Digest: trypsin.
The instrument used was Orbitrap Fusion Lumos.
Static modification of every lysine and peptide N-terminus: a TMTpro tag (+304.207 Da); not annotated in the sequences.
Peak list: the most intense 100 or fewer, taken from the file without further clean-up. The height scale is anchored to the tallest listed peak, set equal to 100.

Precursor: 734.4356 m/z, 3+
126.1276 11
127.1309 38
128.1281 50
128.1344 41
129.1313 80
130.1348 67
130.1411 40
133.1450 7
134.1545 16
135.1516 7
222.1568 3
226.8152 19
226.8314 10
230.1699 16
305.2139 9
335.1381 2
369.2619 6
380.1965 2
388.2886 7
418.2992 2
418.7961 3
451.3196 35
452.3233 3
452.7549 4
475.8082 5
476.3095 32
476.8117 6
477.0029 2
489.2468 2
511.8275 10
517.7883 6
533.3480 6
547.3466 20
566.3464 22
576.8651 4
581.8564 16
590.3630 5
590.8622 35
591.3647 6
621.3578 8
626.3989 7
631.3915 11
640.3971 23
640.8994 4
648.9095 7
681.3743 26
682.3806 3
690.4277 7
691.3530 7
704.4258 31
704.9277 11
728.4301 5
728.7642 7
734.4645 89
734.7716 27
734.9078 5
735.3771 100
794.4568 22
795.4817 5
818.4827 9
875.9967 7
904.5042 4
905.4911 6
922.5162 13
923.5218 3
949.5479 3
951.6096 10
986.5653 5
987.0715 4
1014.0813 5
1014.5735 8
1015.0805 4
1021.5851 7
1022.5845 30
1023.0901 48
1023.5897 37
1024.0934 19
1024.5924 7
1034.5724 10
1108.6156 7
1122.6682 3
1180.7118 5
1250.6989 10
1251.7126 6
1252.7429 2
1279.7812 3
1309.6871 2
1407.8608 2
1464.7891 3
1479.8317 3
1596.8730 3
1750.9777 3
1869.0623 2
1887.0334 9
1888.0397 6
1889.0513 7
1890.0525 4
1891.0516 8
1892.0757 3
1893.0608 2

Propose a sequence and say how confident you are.
KVDAASVQLDDK 99%

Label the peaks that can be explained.
ion	m/z
reporter	126.1276
reporter	127.1309
reporter	128.1281
reporter	128.1344
reporter	129.1313
reporter	130.1348
reporter	130.1411
reporter	133.1450
reporter	134.1545
reporter	135.1516
intact tag	305.2139
b1^2	369.2619
b2^2	418.7961
y1	451.3196
y1 M+1	452.3233
y5-H2O^2	452.7549
b3^2	476.3095
b3^2 M+1	476.8117
b4^2	511.8275
b5^2	547.3466
y2	566.3464
b6-H2O^2	581.8564
b6^2	590.8622
b6^2 M+1	591.3647
b7-H2O^2	631.3915
b7^2	640.3971
b7^2 M+1	640.8994
y3	681.3743
y3 M+1	682.3806
b8^2	704.4258
b8^2 M+1	704.9277
parent-H2O^3	728.4301
parent-H2O^3 M+1	728.7642
y4	794.4568
b10^2	818.4827
b11^2	875.9967
y5-H2O	904.5042
y5-NH3	905.4911
y5	922.5162
y5 M+1	923.5218
b3	951.6096
y6	1021.5851
y7	1108.6156
b6	1180.7118
y9	1250.6989
y9 M+1	1251.7126
b7	1279.7812
y11	1464.7891
b11	1750.9777